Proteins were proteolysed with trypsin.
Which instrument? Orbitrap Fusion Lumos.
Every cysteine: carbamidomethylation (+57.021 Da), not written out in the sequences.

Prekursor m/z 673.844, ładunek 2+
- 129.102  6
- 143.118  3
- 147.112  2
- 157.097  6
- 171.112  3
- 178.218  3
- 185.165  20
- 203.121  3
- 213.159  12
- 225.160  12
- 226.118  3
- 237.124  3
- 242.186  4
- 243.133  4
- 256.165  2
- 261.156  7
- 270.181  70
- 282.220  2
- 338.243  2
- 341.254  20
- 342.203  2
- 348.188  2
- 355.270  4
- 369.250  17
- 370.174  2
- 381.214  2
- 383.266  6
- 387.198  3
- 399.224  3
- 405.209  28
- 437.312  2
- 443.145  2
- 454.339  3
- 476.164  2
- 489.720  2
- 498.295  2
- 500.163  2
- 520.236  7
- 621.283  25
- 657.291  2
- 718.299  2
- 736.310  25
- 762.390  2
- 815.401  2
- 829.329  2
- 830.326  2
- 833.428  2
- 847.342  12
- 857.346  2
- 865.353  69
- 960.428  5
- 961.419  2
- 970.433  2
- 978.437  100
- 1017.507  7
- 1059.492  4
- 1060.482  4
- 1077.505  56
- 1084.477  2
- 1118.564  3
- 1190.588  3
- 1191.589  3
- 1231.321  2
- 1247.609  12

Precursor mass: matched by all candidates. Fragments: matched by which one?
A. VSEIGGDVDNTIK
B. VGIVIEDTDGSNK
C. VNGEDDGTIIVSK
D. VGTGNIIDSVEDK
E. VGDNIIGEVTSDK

VGIVIEDTDGSNK, choice B.

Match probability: 99%
Interpreted peaks: a2 (129.10) | int. GI-CO (143.12) | y1 (147.11) | b2 (157.10) | int. GI (171.11) | int. IV-CO (185.17) | int. IV (213.16) | a3 (242.19) | int. IE (243.13) | y2 (261.16) | b3 (270.18) | a4 (341.25) | int. VIE (342.20) | y3 (348.19) | b4 (369.25) | int. GIVI (383.27) | y4-H2O (387.20) | y4 (405.21) | y9++ (489.72) | y5 (520.24) | y6 (621.28) | y7-H2O (718.30) | y7 (736.31) | y8-H2O (847.34) | y8 (865.35) | y9-H2O (960.43) | y9 (978.44) | y10-H2O (1059.49) | y10-NH3 (1060.48) | y10 (1077.51) | y11 (1190.59) | y11 isotope (1191.59) | y12 (1247.61)